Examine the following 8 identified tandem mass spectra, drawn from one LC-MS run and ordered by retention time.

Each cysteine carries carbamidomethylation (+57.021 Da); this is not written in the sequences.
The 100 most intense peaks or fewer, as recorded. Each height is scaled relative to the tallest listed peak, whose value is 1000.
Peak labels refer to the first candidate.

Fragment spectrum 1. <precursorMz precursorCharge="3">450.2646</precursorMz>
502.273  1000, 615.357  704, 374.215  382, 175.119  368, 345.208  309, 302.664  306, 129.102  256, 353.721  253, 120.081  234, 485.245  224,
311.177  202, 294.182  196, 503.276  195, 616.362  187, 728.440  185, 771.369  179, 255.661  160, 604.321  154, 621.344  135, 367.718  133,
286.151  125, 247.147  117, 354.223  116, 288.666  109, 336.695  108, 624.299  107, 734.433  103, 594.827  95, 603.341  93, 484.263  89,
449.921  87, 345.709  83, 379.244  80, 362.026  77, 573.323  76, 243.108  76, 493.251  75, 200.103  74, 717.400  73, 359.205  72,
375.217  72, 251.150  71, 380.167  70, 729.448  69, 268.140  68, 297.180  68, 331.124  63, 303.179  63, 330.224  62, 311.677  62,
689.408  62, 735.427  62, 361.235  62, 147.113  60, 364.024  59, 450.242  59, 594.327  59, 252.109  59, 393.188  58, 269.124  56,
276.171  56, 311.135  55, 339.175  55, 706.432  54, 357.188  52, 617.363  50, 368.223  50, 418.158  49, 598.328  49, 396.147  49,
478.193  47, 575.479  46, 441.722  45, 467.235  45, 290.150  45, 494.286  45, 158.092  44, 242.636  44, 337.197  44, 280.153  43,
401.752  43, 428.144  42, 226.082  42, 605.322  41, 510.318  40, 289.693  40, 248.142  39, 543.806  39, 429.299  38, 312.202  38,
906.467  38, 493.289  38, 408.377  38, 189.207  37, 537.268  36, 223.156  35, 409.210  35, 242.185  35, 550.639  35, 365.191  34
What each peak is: 502.273 = y4; 615.357 = y5; 374.215 = y3; 175.119 = y1; 302.664 = b5-NH3^2; 485.245 = y4-NH3; 311.177 = b5^2; 503.276 = y4+i; 616.362 = y5+i; 728.440 = y6; 604.321 = b5-NH3; 621.344 = b5; 367.718 = b6^2; 286.151 = y2-NH3; 247.147 = b4^2; 734.433 = b6; 603.341 = b5-H2O; 484.263 = y4-H2O; 379.244 = b3; 243.108 = internal-NQ; 493.251 = internal-LHNQ; 200.103 = internal-QA; 717.400 = b6-NH3; 359.205 = b6-NH3^2; 375.217 = y3+i; 251.150 = internal-LH; 380.167 = internal-HNQ; 729.448 = y6+i; 303.179 = y2; 311.677 = b5^2+i; 361.235 = b3-H2O; 252.109 = internal-HN; 706.432 = a6; 357.188 = y3-NH3; 617.363 = y5+2i; 368.223 = b6^2+i; 598.328 = y5-NH3; 158.092 = y1-NH3; 605.322 = b5-NH3+i; 493.289 = b4; 223.156 = internal-LH-CO; 242.185 = b2; 365.191 = internal-LHN
Match: KLHNQLLQAQR
Match confidence: almost certain

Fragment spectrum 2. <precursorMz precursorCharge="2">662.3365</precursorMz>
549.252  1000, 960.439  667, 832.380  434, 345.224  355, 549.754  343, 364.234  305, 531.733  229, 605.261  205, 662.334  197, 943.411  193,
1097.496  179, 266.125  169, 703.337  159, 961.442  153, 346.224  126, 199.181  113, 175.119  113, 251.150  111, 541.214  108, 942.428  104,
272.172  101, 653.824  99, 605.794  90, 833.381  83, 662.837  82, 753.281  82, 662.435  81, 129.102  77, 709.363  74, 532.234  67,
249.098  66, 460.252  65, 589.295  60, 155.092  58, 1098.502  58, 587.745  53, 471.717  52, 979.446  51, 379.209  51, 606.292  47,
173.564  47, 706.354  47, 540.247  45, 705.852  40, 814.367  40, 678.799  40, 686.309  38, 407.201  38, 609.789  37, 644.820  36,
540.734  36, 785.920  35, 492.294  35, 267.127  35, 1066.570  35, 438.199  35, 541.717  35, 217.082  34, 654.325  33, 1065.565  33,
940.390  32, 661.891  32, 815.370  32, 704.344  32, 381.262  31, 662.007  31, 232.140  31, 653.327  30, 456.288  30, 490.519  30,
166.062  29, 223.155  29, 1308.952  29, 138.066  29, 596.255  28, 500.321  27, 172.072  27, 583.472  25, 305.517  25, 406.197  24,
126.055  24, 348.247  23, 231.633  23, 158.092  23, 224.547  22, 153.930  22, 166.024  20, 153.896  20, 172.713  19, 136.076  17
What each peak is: 549.252 = y9^2; 960.439 = y8; 832.380 = y7; 345.224 = y3; 549.754 = y9^2+i; 364.234 = b3; 662.334 = parent^2; 943.411 = y8-NH3; 1097.496 = y9; 266.125 = internal-HQ; 703.337 = y6; 961.442 = y8+i; 346.224 = y3+i; 199.181 = a2; 175.119 = y1; 251.150 = internal-LH; 942.428 = y8-H2O; 653.824 = parent-NH3^2; 605.794 = y10^2; 833.381 = y7+i; 662.837 = parent^2+i; 460.252 = y4; 589.295 = y5; 1098.502 = y9+i; 471.717 = y8-H2O^2; 979.446 = b8; 379.209 = internal-LHQ; 606.292 = y10^2+i; 540.247 = y9-H2O^2; 814.367 = y7-H2O; 686.309 = y6-NH3; 540.734 = y9-NH3^2; 492.294 = b4; 267.127 = internal-HQ+i; 654.325 = parent-NH3^2+i; 815.370 = y7-H2O+i; 704.344 = y6+i; 232.140 = y2; 653.327 = parent-H2O^2; 223.155 = internal-LH-CO; 158.092 = y1-NH3
Match: LLHQENEDLGR
Match confidence: almost certain

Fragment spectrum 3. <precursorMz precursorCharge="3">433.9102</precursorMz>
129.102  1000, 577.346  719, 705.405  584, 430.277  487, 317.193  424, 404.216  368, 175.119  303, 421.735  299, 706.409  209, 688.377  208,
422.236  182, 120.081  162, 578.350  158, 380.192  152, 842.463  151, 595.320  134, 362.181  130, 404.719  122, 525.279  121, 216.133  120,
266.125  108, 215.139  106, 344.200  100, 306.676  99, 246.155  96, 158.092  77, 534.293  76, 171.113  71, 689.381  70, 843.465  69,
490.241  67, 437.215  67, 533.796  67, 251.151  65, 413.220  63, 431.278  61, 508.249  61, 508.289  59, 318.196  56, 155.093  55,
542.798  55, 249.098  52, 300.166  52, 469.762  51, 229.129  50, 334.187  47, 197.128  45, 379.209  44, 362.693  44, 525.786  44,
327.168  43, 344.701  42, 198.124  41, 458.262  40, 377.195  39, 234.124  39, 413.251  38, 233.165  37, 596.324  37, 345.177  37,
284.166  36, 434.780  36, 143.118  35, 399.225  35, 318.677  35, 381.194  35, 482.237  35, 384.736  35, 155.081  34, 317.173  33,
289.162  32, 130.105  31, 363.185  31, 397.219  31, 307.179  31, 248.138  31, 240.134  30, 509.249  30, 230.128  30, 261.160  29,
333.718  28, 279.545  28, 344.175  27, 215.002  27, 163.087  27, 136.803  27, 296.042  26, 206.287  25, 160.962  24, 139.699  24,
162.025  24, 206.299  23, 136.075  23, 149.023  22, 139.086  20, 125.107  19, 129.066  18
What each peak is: 577.346 = y5; 705.405 = y6; 430.277 = y4; 317.193 = y3; 175.119 = y1; 421.735 = y7^2; 706.409 = y6+i; 688.377 = y6-NH3; 422.236 = y7^2+i; 120.081 = immonium F; 578.350 = y5+i; 380.192 = internal-ELH; 842.463 = y7; 595.320 = b5; 362.181 = internal-ELH-H2O; 216.133 = b2; 266.125 = internal-HQ; 246.155 = y2; 158.092 = y1-NH3; 534.293 = y9-H2O^2+i; 689.381 = y6-NH3+i; 843.465 = y7+i; 533.796 = y9-H2O^2; 251.151 = internal-LH; 413.220 = y7-NH3^2; 431.278 = y4+i; 508.249 = internal-ELHQ; 508.289 = internal-KELH; 318.196 = y3+i; 542.798 = y9^2; 300.166 = y3-NH3; 469.762 = y8-NH3^2; 229.129 = y2-NH3; 379.209 = internal-LHQ; 327.168 = b3-H2O; 198.124 = b2-H2O; 458.262 = b4; 413.251 = y4-NH3; 233.165 = internal-FL-CO; 596.324 = b5+i; 345.177 = b3; 381.194 = internal-ELH+i; 289.162 = b5-H2O^2; 363.185 = internal-ELH-H2O+i; 509.249 = internal-ELHQ+i; 261.160 = internal-FL
Match: SKELHQFLAAR
Match confidence: almost certain

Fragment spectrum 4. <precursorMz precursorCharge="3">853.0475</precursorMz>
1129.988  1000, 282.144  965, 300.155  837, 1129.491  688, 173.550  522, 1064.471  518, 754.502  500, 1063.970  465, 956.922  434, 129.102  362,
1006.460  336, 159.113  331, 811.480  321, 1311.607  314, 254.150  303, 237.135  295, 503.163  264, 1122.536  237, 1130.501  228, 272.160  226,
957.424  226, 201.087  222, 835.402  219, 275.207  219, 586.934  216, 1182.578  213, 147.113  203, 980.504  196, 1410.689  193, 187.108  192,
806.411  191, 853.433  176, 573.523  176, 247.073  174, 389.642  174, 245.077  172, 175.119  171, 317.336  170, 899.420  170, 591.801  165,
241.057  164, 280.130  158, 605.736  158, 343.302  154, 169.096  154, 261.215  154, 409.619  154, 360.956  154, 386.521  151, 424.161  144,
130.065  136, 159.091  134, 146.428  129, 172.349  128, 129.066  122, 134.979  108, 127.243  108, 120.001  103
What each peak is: 1129.988 = y21^2+i; 282.144 = b3-H2O; 300.155 = b3; 1129.491 = y21^2; 1064.471 = y20^2+i; 1063.970 = y20^2; 956.922 = y18^2; 129.102 = y1-H2O; 1006.460 = y19^2; 503.163 = internal-DEEE; 272.160 = a3; 957.424 = y18^2+i; 201.087 = b2; 275.207 = y2; 1182.578 = y12; 147.113 = y1; 980.504 = y10; 1410.689 = y14; 187.108 = y3-NH3^2; 247.073 = internal-MD; 245.077 = internal-DE
Match: (+42.01)-ASVMDVDEEEVEMASSSSGKGDKK
Match confidence: almost certain

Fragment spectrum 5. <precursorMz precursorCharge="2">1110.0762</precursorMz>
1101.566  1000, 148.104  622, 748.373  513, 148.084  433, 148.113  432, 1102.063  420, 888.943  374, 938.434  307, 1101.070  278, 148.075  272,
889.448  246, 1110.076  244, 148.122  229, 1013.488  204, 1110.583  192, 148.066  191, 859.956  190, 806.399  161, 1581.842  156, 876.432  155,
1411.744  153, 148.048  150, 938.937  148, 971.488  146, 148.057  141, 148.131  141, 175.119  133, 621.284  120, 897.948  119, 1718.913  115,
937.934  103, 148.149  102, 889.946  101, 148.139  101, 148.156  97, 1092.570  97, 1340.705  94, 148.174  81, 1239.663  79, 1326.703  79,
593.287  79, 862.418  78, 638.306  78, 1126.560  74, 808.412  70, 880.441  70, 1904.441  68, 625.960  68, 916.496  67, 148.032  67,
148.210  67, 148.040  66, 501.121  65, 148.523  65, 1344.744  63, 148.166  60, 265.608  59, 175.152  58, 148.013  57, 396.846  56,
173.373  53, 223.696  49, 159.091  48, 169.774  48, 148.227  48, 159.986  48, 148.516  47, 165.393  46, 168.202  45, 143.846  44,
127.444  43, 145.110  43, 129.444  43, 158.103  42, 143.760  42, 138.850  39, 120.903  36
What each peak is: 1101.566 = parent-NH3^2; 748.373 = y6; 1102.063 = parent-NH3^2+i; 1101.070 = parent-H2O^2; 1110.076 = parent^2; 1013.488 = y8; 1110.583 = parent^2+i; 859.956 = y15^2; 1581.842 = y14; 876.432 = y7; 1411.744 = y12; 175.119 = y1; 621.284 = b6-NH3; 1718.913 = y15; 1340.705 = y11; 1239.663 = y10; 1326.703 = b13-NH3; 862.418 = b9-NH3; 638.306 = b6; 808.412 = b8; 916.496 = y16^2
Match: QGAMLHGLATLLHQPAYNQR
Match confidence: almost certain

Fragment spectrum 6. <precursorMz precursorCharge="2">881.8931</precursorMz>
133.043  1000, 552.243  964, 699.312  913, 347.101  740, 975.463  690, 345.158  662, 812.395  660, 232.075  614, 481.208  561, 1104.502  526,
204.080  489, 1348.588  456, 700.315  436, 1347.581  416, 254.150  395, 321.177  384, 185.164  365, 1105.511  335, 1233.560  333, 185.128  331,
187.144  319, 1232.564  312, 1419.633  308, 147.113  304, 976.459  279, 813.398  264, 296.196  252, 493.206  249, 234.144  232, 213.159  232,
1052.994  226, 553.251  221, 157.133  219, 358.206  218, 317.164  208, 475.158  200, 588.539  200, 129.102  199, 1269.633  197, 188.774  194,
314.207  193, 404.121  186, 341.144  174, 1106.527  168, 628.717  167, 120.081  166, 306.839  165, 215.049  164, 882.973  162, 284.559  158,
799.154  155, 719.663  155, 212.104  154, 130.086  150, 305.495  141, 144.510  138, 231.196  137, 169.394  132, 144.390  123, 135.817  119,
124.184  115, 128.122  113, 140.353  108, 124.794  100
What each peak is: 133.043 = immonium C(cam); 552.243 = y5; 699.312 = y6; 347.101 = internal-CAD; 975.463 = y8; 345.158 = b3; 812.395 = y7; 232.075 = internal-AC; 481.208 = y4; 1104.502 = y9; 204.080 = internal-AC-CO; 1348.588 = y12+i; 700.315 = y6+i; 1347.581 = y12; 321.177 = y3; 1105.511 = y9+i; 1233.560 = y11+i; 185.128 = b2; 1232.564 = y11; 147.113 = y1; 976.459 = y8+i; 813.398 = y7+i; 234.144 = y2; 553.251 = y5+i; 157.133 = a2; 317.164 = a3; 129.102 = y1-H2O; 404.121 = internal-CADG; 120.081 = immonium F; 130.086 = y1-NH3
Match: LACADGAEYLFACSSK
Match confidence: almost certain

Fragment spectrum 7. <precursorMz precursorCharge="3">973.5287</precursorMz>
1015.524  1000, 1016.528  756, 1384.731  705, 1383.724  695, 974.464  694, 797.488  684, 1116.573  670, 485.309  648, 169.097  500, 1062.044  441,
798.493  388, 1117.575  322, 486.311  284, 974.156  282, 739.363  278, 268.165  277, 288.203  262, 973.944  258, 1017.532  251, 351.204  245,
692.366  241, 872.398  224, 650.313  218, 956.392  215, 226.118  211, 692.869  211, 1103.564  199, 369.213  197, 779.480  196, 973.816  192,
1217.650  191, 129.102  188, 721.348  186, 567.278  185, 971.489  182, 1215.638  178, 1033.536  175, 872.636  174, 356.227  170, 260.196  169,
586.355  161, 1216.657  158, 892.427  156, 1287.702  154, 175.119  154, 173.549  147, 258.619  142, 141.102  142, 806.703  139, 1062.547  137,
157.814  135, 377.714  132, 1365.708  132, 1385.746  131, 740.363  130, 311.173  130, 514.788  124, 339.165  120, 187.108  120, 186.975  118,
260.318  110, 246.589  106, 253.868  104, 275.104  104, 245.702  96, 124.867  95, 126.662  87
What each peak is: 1015.524 = y9; 1016.528 = y9+i; 1384.731 = y13+i; 1383.724 = y13; 797.488 = b7; 1116.573 = y10; 485.309 = y4; 169.097 = internal-AP; 798.493 = b7+i; 1117.575 = y10+i; 486.311 = y4+i; 268.165 = internal-PAV; 1017.532 = y9+2i; 692.366 = y13^2; 226.118 = b2-NH3; 692.869 = y13^2+i; 369.213 = internal-PAVT; 779.480 = b7-H2O; 1217.650 = b24^2; 129.102 = y1-H2O; 567.278 = internal-PPGSID; 1215.638 = y11; 356.227 = b3; 260.196 = y2; 586.355 = y5; 141.102 = internal-AP-CO; 1365.708 = y13-H2O; 1385.746 = y13+2i; 339.165 = internal-PPGS
Match: NKLNLTLPPGSIDTAPAVTPSNMTPQLK
Match confidence: highly likely

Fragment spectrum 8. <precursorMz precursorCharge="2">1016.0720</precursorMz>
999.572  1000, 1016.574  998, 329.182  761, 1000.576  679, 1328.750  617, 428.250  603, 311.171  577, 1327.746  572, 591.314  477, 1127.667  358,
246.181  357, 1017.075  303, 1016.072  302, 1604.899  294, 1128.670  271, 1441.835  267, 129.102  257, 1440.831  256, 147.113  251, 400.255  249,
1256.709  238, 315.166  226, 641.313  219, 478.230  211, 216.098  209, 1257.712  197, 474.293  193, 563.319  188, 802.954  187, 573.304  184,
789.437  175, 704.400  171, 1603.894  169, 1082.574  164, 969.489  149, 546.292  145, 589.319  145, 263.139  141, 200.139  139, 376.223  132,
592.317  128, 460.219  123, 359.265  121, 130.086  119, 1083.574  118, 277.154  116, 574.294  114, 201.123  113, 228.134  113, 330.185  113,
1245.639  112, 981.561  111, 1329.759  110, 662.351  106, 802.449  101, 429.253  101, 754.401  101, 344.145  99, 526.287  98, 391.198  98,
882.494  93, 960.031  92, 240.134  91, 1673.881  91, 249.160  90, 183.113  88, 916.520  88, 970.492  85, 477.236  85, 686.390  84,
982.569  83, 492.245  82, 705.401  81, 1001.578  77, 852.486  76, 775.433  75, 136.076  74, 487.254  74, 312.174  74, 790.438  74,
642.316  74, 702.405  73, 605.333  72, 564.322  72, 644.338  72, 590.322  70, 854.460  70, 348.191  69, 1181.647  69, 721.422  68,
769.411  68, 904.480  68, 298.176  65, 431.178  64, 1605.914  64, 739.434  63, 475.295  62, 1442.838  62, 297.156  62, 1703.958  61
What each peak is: 999.572 = y9; 329.182 = b3; 1000.576 = y9+i; 1328.750 = y12+i; 428.250 = b4; 311.171 = b3-H2O; 1327.746 = y12; 591.314 = b5; 1127.667 = y10; 246.181 = y2; 1016.072 = parent^2; 1604.899 = y14+i; 1128.670 = y10+i; 1441.835 = y13+i; 129.102 = y1-H2O; 1440.831 = y13; 147.113 = y1; 400.255 = a4; 1256.709 = y11; 315.166 = internal-SQV; 641.313 = internal-PLSIDD; 478.230 = internal-SQVY; 216.098 = internal-SQ; 1257.712 = y11+i; 474.293 = y4; 563.319 = a5; 802.954 = y14^2+i; 573.304 = b5-H2O; 789.437 = y7; 704.400 = b6; 1603.894 = y14; 589.319 = y5; 263.139 = internal-VY; 200.139 = internal-QV-CO; 376.223 = internal-VYI; 592.317 = b5+i; 359.265 = y3; 130.086 = y1-NH3; 277.154 = internal-YI; 201.123 = b2; 228.134 = internal-QV; 330.185 = b3+i; 981.561 = y9-H2O; 1329.759 = y12+2i; 802.449 = y14^2; 429.253 = b4+i; 344.145 = internal-IDD; 526.287 = internal-PLSID; 391.198 = internal-QVY; 249.160 = internal-YI-CO; 183.113 = b2-H2O; 477.236 = internal-YIAE; 686.390 = b6-H2O; 982.569 = y9-H2O+i; 705.401 = b6+i; 1001.578 = y9+2i; 775.433 = b7; 136.076 = immonium Y; 312.174 = b3-H2O+i; 790.438 = y7+i; 642.316 = internal-PLSIDD+i; 702.405 = y6; 564.322 = a5+i; 590.322 = y5+i; 348.191 = internal-YIA; 904.480 = b8; 298.176 = internal-PLS; 431.178 = internal-SIDD; 1605.914 = y14+2i; 475.295 = y4+i; 1442.838 = y13+2i; 297.156 = internal-SQV-H2O
Match: LSQVYIAEKPLSIDDIVK
Match confidence: almost certain

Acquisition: Peptides were generated by digestion with trypsin. Note that the instrument was Orbitrap Fusion.